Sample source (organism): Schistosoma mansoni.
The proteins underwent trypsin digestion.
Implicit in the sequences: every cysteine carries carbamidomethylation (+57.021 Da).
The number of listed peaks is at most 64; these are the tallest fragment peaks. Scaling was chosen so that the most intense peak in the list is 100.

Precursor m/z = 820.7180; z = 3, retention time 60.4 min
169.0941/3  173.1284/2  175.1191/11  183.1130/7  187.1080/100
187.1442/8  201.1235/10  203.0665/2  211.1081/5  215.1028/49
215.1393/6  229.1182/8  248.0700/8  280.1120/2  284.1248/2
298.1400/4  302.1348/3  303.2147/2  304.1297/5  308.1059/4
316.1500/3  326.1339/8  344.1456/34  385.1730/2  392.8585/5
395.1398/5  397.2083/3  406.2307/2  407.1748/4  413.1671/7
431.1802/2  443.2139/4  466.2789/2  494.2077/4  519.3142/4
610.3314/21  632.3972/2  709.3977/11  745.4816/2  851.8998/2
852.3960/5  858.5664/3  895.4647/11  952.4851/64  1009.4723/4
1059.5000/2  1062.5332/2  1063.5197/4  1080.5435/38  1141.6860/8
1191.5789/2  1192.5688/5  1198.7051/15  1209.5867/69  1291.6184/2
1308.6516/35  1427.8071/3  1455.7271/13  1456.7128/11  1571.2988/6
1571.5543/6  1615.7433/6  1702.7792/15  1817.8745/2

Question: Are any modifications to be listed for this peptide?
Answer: No, none to report.

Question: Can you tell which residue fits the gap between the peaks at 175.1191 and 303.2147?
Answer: A difference of 128.0956 is observed; it matches lysine (K), residue mass 128.0950.

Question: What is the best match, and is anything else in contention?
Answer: {"DVEVDSISCFVEQGGEVGSYKR": "99%"}

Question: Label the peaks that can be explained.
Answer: 175.1191 -> y1+; 303.2147 -> y2+; 466.2789 -> y3+; 610.3314 -> y5+; 709.3977 -> y6+; 895.4647 -> y8+; 952.4851 -> y9+; 1080.5435 -> y10+; 1209.5867 -> y11+; 1308.6516 -> y12+; 1455.7271 -> y13+; 1615.7433 -> y14+; 1702.7792 -> y15+; 851.8998 -> y15++; 1009.4723 -> y18++; 215.1028 -> b2+; 344.1456 -> b3+; 443.2139 -> b4+; 1062.5332 -> y10-H2O+; 1063.5197 -> y10-NH3+; 1191.5789 -> y11-H2O+; 1192.5688 -> y11-NH3+; 1291.6184 -> y12-NH3+; 326.1339 -> b3-H2O+; 187.1080 -> a2+; 316.1500 -> a3+; 173.1284 -> internal-SI-CO; 183.1130 -> internal-SI-H2O; 201.1235 -> internal-SI; 203.0665 -> internal-DS; 211.1081 -> internal-VE-H2O; 229.1182 -> internal-VE; 248.0700 -> internal-SC; 280.1120 -> internal-CF-CO; 284.1248 -> internal-VDS-H2O; 302.1348 -> internal-VDS; 308.1059 -> internal-CF; 395.1398 -> internal-SCF; 407.1748 -> internal-CFV; 431.1802 -> internal-EVDS; 494.2077 -> internal-SCFV
Probably mixed in: TITQGPGELLIIGTTK, charge 2, m/z 821.48; its peaks: 215.1393 -> b2+; 406.2307 -> y4+; 519.3142 -> y5+; 632.3972 -> y6+; 745.4816 -> y7+; 858.5664 -> y8+; 1141.6860 -> y11+; 1198.7051 -> y12+; 1427.8071 -> y14+